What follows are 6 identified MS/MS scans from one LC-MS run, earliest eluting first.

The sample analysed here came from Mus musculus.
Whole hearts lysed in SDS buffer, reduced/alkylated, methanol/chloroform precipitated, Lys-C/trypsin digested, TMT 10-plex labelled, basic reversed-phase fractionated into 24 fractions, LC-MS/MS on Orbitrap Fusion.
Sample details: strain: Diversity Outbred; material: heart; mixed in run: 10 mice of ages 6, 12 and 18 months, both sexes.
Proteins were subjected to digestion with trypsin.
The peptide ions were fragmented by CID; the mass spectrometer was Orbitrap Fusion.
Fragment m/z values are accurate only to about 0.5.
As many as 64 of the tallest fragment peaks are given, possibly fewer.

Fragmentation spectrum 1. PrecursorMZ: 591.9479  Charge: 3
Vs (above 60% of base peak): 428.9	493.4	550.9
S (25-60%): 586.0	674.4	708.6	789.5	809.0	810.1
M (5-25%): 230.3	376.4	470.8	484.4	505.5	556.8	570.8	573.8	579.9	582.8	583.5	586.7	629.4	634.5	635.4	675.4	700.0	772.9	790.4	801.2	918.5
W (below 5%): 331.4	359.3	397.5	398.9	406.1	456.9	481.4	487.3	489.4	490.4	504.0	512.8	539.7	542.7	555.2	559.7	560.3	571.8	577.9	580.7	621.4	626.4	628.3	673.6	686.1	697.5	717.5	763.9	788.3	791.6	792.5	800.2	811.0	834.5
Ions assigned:
a(1): 331.4
y(1): 376.4
y(6)-H2O²⁺: 484.4
y(6)²⁺: 493.4
y(2): 505.5
y(7)²⁺: 550.9
b(8)²⁺: 570.8
precursor-H2O³⁺: 586.0
y(3): 634.5
b(9)²⁺: 635.4
b(4): 674.4
b(4) isotope: 675.4
y(10)²⁺: 708.6
b(5): 789.5
b(5) isotope: 790.4
y(5): 834.5
Matches:
1. [TMT6plex]-EISDDEAEEEK[TMT6plex] and a sodium ion in place of a proton (+21.982 Da), position not fixed by the fragments	90%

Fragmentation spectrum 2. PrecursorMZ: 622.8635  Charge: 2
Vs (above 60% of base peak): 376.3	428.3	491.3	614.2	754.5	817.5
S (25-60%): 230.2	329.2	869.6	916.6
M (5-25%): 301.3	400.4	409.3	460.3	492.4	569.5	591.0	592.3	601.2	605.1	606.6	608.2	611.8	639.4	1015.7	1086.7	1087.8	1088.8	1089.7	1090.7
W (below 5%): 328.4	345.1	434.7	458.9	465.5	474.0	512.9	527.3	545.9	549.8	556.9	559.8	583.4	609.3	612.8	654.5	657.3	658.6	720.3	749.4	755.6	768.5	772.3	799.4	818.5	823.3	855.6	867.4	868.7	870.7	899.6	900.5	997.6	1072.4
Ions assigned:
a(1): 301.3
b(1): 329.2
y(1): 376.3
a(2) or y(5)-H2O²⁺: 400.4
y(5)²⁺: 409.3
b(2): 428.3
y(6)²⁺: 458.9
y(2): 491.3
y(2) isotope: 492.4
precursor-H2O²⁺: 614.2
b(4): 639.4
y(4): 720.3
b(5): 754.5
b(5) isotope: 755.6
y(5)-H2O: 799.4
y(5): 817.5
y(5) isotope: 818.5
b(6): 869.6
b(6) isotope: 870.7
y(6)-NH3: 899.6
y(6): 916.6
Matches:
1. [TMT6plex]-VVPNN[Deamidated]DK[TMT6plex]	98%
Elemental formula: C49[13C]8H95N11[15N]2O17
Explained intensity: 71%

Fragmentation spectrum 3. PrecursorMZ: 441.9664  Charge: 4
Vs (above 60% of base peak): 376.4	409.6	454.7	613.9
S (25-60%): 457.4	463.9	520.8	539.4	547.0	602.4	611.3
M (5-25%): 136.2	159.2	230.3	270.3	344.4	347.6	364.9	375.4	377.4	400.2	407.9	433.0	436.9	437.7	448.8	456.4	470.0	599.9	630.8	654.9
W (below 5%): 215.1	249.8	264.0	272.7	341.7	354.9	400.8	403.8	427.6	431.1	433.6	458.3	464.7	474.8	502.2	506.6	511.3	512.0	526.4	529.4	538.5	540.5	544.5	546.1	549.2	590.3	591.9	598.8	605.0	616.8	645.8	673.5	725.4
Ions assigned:
Imm-Y: 136.2
Imm-W: 159.2
y(2)²⁺: 270.3
b(1): 344.4
y(1): 376.4
y(1) isotope: 377.4
b(6)²⁺: 456.4
b(2): 457.4
b(2) isotope: 458.3
y(5)²⁺: 511.3
b(7)²⁺: 520.8
b(3)-H2O: 526.4
y(2): 539.4
y(2) isotope: 540.5
b(3): 544.5
y(6)²⁺: 547.0
y(7)-H2O²⁺: 602.4
y(7)²⁺: 611.3
b(8)²⁺: 613.9
y(8)²⁺: 654.9
b(4): 673.5
y(3): 725.4
Matches:
1. [TMT6plex]-NISEAEEWYK[TMT6plex] with a calcium ion in place of two protons (+37.947 Da); the site is not settled	90%

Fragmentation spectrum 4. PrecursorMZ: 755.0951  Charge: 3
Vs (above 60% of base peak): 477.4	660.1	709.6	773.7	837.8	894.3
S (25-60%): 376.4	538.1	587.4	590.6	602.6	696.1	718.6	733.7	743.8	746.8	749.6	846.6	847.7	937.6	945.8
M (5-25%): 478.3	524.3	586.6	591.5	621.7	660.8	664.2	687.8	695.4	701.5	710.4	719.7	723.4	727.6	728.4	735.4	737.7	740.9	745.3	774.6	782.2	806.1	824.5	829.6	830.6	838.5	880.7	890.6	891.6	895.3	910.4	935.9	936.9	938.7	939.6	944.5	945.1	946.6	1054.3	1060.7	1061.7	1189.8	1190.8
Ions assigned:
y(1): 376.4
y(2): 477.4
y(2) isotope: 478.3
b(7)²⁺: 538.1
y(3): 590.6
y(3) isotope: 591.5
b(8)²⁺: 602.6
b(9)²⁺: 660.1
y(9)²⁺: 664.2
y(4)-NH3: 701.5
b(10)²⁺: 709.6
y(4): 718.6
y(4) isotope: 719.7
b(11)²⁺: 773.7
b(5): 824.5
y(5)-NH3: 829.6
y(5)-NH3 isotope: 830.6
b(12)²⁺: 837.8
y(5): 846.6
y(5) isotope: 847.7
b(13)²⁺: 894.3
b(6): 937.6
b(6) isotope: 938.7
y(6): 945.8
y(6) isotope: 946.6
y(7): 1060.7
y(7) isotope: 1061.7
y(8): 1189.8
Matches:
1. [TMT6plex]-PQLQQLHEDVQQITK[TMT6plex]	99%
Elemental formula: C94[13C]8H169N25[15N]2O30
Explained intensity: 63%

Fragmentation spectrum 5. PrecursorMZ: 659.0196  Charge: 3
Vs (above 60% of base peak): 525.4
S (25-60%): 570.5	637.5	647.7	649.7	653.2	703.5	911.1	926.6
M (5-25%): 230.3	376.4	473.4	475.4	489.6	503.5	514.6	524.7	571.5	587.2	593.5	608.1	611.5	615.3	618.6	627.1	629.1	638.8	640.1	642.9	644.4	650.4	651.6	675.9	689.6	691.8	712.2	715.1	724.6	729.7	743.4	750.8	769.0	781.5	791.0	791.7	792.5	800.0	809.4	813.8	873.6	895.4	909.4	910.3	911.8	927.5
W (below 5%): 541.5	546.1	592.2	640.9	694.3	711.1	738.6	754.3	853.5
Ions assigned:
y(1): 376.4
y(2): 473.4
y(7)²⁺: 514.6
y(3): 570.5
y(3) isotope: 571.5
b(3): 637.5
b(9)²⁺: 638.8
precursor-H2O³⁺: 653.2
b(10)²⁺: 703.5
b(4): 724.6
y(12)²⁺: 800.0
Matches:
1. [TMT6plex]-FIFSSDITNEPPK[TMT6plex] with a sodium ion in place of a proton (+21.982 Da); the site is not settled	90%

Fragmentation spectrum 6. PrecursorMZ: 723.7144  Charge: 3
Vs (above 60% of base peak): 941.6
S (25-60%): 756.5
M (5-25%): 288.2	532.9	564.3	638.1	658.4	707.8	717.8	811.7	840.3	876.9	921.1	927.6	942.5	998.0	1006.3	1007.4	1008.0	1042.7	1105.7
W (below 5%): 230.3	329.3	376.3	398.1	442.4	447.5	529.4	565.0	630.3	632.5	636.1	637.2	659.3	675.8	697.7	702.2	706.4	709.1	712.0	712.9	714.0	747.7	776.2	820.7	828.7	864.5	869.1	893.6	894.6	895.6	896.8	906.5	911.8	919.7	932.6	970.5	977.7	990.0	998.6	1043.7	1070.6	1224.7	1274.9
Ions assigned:
y(2): 288.2
b(1): 329.3
b(2): 442.4
b(3): 529.4
b(8)²⁺: 532.9
b(10)²⁺: 632.5
b(4): 658.4
b(4) isotope: 659.3
y(6): 706.4
precursor-H2O³⁺: 717.8
y(14)²⁺: 756.5
b(13)²⁺: 776.2
b(6): 828.7
y(16)²⁺: 864.5
b(15)²⁺: 876.9
y(8): 906.5
y(17)²⁺: 921.1
b(7): 927.6
b(16)²⁺: 941.6
b(17)²⁺: 998.0
y(10): 1105.7
Matches:
1. [TMT6plex]-VLSELGVDAQSLSAMEIR plus a sodium ion in place of a proton (+21.982 Da), site not determined	90%